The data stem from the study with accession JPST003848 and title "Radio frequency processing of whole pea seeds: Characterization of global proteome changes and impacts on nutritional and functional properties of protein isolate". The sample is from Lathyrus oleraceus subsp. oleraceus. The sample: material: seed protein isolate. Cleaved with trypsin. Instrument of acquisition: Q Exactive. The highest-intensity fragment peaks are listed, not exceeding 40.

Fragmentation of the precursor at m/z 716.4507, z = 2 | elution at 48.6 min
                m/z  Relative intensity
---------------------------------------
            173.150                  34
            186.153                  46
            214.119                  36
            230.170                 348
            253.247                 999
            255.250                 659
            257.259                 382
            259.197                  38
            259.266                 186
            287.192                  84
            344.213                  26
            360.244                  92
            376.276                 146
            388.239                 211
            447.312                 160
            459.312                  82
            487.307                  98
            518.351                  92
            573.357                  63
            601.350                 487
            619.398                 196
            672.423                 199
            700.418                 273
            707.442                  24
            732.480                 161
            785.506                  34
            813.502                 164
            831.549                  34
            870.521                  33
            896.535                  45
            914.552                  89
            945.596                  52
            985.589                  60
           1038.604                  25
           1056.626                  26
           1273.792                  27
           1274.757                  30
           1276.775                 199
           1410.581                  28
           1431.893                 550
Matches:
1) [TMT6plex]-GTVNVLTAAK[TMT6plex], 0.99
Mods: a TMT 6/10/11-plex tag on the N-terminus and a TMT 6/10/11-plex tag on K10; Formula: C58[13C]8H116N14[15N]2O18; Calculated monoisotopic mass: 1430.8863 Da; Error: +0.4 ppm; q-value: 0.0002; Source protein: NAD-dependent epimerase/dehydratase domain-containing protein (KIW84_063590, A0A9D4W9Y0); Position in protein: 126-135; Organism: Pisum sativum; Order not fixed by the main ion series: none
Assigned peaks:
- internal-VN, 214.119
- tag ion, 230.170
- a1, 259.197
- b1, 287.192
- a2, 360.244
- y1, 376.276
- b2, 388.239
- y2, 447.312
- a3, 459.312
- b3, 487.307
- y3, 518.351
- y9^2, 573.357
- b4, 601.350
- y4, 619.398
- a5, 672.423
- b5, 700.418
- p-18^2, 707.442
- y5, 732.480
- a6, 785.506
- b6, 813.502
- y6, 831.549
- b7-18, 896.535
- b7, 914.552
- y7, 945.596
- b8, 985.589
- b9, 1056.626
- p, 1431.893